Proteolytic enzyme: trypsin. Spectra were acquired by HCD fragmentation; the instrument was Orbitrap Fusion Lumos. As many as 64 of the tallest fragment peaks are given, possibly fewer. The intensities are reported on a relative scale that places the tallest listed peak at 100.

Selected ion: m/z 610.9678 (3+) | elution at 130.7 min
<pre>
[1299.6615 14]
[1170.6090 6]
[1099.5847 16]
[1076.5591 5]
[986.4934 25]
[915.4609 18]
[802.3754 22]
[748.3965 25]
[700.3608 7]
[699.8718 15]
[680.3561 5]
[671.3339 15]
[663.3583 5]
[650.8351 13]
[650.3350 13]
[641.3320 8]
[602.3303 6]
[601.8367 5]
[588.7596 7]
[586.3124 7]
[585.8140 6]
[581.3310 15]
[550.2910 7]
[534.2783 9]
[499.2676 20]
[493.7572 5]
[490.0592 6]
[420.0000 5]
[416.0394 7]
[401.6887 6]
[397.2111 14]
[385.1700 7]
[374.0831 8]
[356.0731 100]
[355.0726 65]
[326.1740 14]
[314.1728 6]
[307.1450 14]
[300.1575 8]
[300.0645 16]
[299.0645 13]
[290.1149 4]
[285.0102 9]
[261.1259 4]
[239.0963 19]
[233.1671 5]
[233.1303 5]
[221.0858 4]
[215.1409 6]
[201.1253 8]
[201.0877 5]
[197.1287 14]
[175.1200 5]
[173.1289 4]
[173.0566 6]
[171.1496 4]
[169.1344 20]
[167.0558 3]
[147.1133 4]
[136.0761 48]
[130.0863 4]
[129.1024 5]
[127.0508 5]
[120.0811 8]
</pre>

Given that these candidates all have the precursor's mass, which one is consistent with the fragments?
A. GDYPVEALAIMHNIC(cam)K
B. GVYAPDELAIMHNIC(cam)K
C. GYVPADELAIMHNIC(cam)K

The answer is A. Totals of matched b and y ions: 18 for A, 11 for B and 11 for C.

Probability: 0.99
Peak labels: y1-18 at 129.1024 | y1-17 at 130.0863 | imm. Y at 136.0761 | y1 at 147.1133 | b2 at 173.0566 | y2-17 at 290.1149 | internal VEA at 300.1575 | y2 at 307.1450 | internal EAL at 314.1728 | internal PVE at 326.1740 | internal PVEA at 397.2111 | y6^2 at 401.6887 | y8^2 at 493.7572 | y13^3 at 499.2676 | y4 at 534.2783 | y9^2 at 550.2910 | internal PVEALA at 581.3310 | y10^2 at 585.8140 | y10^2 M+1 at 586.3124 | y11-18^2 at 641.3320 | y11^2 at 650.3350 | y11^2 M+1 at 650.8351 | y5 at 671.3339 | y12^2 at 699.8718 | y13^2 at 748.3965 | y6 at 802.3754 | y7 at 915.4609 | y8 at 986.4934 | y9 at 1099.5847 | y10 at 1170.6090 | y11 at 1299.6615